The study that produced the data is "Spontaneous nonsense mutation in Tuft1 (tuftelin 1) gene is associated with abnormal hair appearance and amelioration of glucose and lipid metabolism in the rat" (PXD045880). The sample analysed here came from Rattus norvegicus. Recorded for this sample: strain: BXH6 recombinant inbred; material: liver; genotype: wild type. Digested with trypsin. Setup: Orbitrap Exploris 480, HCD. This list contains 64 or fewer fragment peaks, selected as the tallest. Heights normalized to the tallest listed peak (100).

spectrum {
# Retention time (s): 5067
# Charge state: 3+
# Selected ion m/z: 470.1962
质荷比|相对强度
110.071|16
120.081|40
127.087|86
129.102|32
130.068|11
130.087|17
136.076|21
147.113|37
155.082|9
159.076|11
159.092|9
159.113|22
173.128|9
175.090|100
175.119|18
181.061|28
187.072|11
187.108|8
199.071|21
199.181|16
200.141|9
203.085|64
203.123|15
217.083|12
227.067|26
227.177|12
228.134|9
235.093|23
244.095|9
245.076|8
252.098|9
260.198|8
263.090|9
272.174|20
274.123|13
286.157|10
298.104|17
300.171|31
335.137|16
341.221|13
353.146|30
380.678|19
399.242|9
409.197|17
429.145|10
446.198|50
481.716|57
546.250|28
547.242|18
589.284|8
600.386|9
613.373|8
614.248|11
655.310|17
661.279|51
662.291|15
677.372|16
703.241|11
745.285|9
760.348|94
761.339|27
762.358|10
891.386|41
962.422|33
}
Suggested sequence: EDAMAMVDHC[Methylthio]LK
Reliability: firm
Mods: methylthio (MMTS) blocking on C10
Chemical formula: C56H93N15O19S4
Calculated mass: 1407.5655 Da
Bonds covered: 10 of 11
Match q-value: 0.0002
Organism: Rattus norvegicus
Residues whose order the peaks leave open: E1-D2
Peak identities: 110.07 -> imm. H; 129.10 -> y1-H2O; 130.09 -> y1-NH3; 147.11 -> y1; 217.08 -> a2; 227.07 -> b2-H2O; 245.08 -> b2; 260.20 -> y2; 274.12 -> int(AMA); 298.10 -> b3-H2O; 380.68 -> y6²⁺; 409.20 -> y3; 429.15 -> b4-H2O; 446.20 -> y7²⁺; 481.72 -> y8²⁺; 546.25 -> y4; 547.24 -> y9²⁺; 661.28 -> y5; 760.35 -> y6; 891.39 -> y7; 962.42 -> y8